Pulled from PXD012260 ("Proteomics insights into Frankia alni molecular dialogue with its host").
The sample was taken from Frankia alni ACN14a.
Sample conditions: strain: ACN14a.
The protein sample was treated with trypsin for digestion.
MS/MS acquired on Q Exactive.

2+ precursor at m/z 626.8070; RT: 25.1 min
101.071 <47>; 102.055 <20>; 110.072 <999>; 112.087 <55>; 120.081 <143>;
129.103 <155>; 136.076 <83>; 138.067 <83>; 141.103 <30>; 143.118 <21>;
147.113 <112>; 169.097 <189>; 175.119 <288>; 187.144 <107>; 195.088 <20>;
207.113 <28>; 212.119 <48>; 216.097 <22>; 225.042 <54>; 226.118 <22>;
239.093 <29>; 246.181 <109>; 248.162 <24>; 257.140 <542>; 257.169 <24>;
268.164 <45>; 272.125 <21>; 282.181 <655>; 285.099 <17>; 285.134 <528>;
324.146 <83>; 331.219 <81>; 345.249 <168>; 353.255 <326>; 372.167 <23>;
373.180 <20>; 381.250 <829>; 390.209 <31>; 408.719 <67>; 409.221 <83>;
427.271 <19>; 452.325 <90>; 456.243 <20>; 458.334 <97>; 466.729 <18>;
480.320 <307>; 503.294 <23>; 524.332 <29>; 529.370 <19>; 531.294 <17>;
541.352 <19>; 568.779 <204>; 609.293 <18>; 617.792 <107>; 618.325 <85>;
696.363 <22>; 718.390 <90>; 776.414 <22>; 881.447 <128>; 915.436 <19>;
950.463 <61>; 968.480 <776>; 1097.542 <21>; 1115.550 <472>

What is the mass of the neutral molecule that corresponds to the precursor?
The value is 1251.599 Da, the product of (m/z − 1.00728) and 2.

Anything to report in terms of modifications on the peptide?
Modifications to report: none.

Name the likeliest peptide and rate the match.
HFSYSQLSQR (0.99)

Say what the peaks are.
immonium Q (101.07), immonium H (110.07), immonium R-NH3 (112.09), immonium F (120.08), immonium Y (136.08), y1 (175.12), internal-SQ (216.10), a2 (257.14), b2 (285.13), b3 (372.17), y3-NH3 (373.18), y3 (390.21), y4 (503.29), y6 (718.39), y7 (881.45), y8-H2O (950.46), y8 (968.48), y9-H2O (1097.54), y9 (1115.55)

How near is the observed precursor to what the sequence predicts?
The deviation from the calculated m/z of 626.8071 is -0.1 ppm.

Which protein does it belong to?
Flavin-dependent thymidylate synthase (thyX, Q0RDU1), residues 105 to 114.